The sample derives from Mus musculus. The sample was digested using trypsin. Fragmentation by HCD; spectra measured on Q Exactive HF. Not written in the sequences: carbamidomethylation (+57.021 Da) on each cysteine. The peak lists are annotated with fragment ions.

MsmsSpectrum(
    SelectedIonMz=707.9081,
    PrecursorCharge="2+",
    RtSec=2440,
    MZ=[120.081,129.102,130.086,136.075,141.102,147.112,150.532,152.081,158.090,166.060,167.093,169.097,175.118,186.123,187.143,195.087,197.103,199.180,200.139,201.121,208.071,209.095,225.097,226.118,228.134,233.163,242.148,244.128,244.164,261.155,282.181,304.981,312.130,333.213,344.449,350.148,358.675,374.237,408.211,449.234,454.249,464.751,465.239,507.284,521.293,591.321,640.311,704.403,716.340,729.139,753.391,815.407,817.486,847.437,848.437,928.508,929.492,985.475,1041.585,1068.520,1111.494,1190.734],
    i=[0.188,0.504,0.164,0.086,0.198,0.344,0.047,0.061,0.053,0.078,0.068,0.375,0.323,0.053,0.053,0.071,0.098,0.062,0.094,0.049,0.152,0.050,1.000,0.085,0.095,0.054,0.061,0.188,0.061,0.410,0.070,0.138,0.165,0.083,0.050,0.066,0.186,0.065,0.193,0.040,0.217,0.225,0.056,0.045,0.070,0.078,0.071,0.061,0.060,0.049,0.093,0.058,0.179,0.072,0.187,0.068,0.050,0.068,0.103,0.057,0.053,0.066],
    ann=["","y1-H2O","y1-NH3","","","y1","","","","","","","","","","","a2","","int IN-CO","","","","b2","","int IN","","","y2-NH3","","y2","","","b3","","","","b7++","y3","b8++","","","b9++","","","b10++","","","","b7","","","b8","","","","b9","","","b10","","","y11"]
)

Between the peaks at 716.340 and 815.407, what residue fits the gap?
Spacing 99.067 -> valine (V), residue mass 99.068.

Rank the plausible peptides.
SHSGPIHVLLINK
Match confidence: 99%
Lower-ranked matches: none found

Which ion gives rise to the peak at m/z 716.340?
The identity of the m/z 716.340 peak is b7: the first 7 residues (SHSGPIH), charge 1+.

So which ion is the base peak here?
The peak at m/z 225.097 belongs to b2, i.e. the first 2 residues (SH), charge 1+.

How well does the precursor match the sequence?
Calculation gives m/z 707.9119, hence an error of -5.4 ppm.

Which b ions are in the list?
b2, b3, b7, b8, b9 and b10.